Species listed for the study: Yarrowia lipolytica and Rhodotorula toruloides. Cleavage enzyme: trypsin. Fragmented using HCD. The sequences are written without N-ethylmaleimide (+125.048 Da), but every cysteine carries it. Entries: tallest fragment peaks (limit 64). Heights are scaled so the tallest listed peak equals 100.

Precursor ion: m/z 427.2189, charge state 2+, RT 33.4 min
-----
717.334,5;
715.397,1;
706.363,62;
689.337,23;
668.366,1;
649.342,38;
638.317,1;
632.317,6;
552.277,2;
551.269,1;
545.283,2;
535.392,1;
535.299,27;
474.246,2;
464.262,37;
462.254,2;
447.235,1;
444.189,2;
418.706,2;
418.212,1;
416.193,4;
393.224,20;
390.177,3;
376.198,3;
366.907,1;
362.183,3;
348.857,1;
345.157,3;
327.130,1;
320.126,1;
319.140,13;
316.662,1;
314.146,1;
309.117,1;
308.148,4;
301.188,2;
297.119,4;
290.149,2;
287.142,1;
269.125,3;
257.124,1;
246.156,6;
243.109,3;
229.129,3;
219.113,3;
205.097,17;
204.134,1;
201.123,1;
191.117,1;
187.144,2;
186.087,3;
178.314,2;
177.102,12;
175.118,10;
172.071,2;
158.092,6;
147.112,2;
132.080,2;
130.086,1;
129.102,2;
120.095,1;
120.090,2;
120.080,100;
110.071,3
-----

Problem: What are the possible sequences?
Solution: FGNAAFAR
Estimated probability: 0.99
Other contenders: -

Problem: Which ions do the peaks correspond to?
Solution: 120.08 imm. F; 158.09 y1-NH3; 172.07 int. GN; 175.12 y1; 177.10 a2; 186.09 int. NA; 191.12 int. AF-CO; 205.10 b2; 219.11 int. AF; 229.13 y2-NH3; 243.11 int. GNA; 246.16 y2; 257.12 int. NAA; 290.15 int. AAF; 314.15 int. GNAA; 316.66 y6-NH3++; 319.14 b3; 362.18 a4; 376.20 y3-NH3; 390.18 b4; 393.22 y3; 418.21 prec-H2O++; 418.71 prec-NH3++; 444.19 b5-NH3; 447.24 y4-NH3; 464.26 y4; 535.30 y5; 632.32 y6-NH3; 649.34 y6; 689.34 y7-NH3; 706.36 y7

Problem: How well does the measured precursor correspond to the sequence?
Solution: Error in ppm: -1.2 (calculated m/z 427.2194).

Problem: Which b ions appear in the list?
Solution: b2, b3 and b4.

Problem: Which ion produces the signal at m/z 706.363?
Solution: Ion: y7. m/z: 706.363. Corresponds to the last 7 residues (GNAAFAR), charge 1+.